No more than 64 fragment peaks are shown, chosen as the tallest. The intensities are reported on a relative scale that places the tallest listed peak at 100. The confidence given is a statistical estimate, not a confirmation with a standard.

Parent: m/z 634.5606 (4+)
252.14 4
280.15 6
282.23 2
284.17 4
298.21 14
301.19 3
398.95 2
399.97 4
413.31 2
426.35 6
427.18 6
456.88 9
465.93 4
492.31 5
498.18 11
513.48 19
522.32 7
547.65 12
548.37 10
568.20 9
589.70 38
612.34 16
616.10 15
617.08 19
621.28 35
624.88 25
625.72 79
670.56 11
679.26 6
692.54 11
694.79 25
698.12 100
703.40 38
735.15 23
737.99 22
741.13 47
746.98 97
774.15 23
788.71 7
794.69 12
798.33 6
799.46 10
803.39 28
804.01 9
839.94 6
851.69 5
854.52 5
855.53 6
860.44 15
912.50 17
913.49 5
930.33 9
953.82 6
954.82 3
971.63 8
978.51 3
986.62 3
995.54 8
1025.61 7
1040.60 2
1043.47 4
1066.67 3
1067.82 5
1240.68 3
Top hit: QSVEGEWNLSQVGNHAHELQHK[+8.0142] (very strong, 99%)
Chemical formula: C102[13C]6H163N33[15N]2O36
Explained intensity: 61%
Bond coverage: 10 of 21
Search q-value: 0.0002
Taxon: Staphylococcus aureus
Measured neutral mass: 2534.213 Da
Order taken from the database: Q1-S2, G5-E6, W7-N8, Q11-V12, G13-A16, E18-K22
Fragment ions: y6 = 799.46, y10 2+ = 589.70, y12 2+ = 703.40, y13 2+ = 746.98, y16 2+ = 953.82, y18 3+ = 698.12, y19 3+ = 741.13, y20 3+ = 774.15, b8 = 930.33, b9 = 1043.47, b17 3+ = 625.72, y13-H2O 2+ = 737.99, b3-NH3 = 298.21, b6-H2O = 612.34, b7-H2O = 798.33, b8-H2O = 912.50, b9-H2O = 1025.61, b12-H2O 2+ = 670.56, b21 3+ or y14-H2O 2+ = 794.69, y14 2+ or y21 3+ = 803.39, b8-H2O isotope = 913.49

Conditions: Sample species: Staphylococcus aureus subsp. aureus str. Newman. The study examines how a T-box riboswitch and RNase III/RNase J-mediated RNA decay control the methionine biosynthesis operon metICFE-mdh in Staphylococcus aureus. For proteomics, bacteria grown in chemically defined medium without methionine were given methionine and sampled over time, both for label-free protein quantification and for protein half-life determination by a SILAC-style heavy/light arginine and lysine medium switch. The sample: strain: Newman; material: cells; medium: chemically defined medium without methionine; treatment: methionine addition after methionine deprivation; dose: 10 mM methionine. Digestion enzyme: trypsin. Fragment masses are of low resolution, good to about 0.5 m/z.